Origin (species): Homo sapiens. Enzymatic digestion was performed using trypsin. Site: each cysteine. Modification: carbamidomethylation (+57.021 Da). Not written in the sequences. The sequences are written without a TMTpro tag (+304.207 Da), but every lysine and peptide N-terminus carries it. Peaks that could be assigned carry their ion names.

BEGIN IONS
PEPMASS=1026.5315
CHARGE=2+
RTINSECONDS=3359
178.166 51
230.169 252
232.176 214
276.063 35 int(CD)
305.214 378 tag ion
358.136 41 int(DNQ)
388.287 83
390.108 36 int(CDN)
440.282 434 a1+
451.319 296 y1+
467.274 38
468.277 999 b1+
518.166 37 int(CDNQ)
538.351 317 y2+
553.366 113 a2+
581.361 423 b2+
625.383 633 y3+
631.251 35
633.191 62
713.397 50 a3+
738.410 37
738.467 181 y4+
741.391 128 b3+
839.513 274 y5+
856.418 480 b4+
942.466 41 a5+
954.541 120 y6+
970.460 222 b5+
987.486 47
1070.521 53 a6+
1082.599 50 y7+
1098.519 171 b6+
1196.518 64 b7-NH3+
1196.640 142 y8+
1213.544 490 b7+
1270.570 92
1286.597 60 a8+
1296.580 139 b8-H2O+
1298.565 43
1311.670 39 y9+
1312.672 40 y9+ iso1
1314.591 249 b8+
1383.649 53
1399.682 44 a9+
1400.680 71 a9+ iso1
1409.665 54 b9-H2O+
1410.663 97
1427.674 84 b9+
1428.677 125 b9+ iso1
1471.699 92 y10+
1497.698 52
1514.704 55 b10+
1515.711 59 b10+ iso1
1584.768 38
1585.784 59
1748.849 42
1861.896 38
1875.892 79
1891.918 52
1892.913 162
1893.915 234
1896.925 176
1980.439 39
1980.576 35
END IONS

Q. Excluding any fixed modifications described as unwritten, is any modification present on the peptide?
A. None.

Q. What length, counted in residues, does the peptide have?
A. It contains 12 residues.

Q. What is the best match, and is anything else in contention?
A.
1) YICDNQDTISSK 99%